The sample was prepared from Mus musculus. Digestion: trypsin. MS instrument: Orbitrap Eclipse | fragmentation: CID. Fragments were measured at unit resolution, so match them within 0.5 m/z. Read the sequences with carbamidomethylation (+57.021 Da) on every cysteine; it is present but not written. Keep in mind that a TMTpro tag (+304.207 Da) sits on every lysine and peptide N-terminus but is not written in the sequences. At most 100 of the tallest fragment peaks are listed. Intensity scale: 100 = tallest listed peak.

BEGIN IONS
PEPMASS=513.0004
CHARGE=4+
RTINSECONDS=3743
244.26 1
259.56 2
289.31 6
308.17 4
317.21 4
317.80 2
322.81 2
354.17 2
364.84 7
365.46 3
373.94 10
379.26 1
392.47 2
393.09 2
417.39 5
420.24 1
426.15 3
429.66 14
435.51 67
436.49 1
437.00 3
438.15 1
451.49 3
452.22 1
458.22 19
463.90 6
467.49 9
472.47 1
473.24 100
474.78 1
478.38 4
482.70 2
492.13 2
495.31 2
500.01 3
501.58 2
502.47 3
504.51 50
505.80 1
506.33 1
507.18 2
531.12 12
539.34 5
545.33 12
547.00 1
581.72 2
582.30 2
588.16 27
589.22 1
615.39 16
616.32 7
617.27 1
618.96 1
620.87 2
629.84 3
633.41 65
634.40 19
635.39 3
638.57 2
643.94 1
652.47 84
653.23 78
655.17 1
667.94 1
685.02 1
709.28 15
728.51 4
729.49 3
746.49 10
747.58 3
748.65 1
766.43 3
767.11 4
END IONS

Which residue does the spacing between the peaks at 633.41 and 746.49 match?
The peaks are 113.08 apart, matching leucine or isoleucine (L/I) with residue mass 113.08.

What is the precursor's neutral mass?
2047.972 Da; that is (m/z − 1.00728) times 4.

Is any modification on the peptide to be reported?
No reportable modification.

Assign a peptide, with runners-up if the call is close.
HMALDMGNEIDTQNR
Estimated confidence: 99%

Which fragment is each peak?
289.31: y2, 373.94: y6++, 417.39: y3, 429.66: y7-H2O++ or y7-NH3++, 495.31: y8++, 531.12: b7++, 545.33: a2, 588.16: b8++, 615.39: y5-H2O, 616.32: y5-H2O isotope, 633.41: y5, 634.40: y5 isotope, 652.47: b9++, 709.28: b10++, 728.51: y6-H2O, 746.49: y6, 747.58: y6 isotope, 766.43: b11++

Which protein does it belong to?
Synaptosomal-associated protein 25 (Snap25, P60879), residues 162 to 176.

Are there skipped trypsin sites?
Zero missed sites.

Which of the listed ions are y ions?
y2, y3, y5, y6 and y8.

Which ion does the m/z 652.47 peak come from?
The ion observed at m/z 652.47 is b9++. It represents the first 9 residues (HMALDMGNE), charge 2+.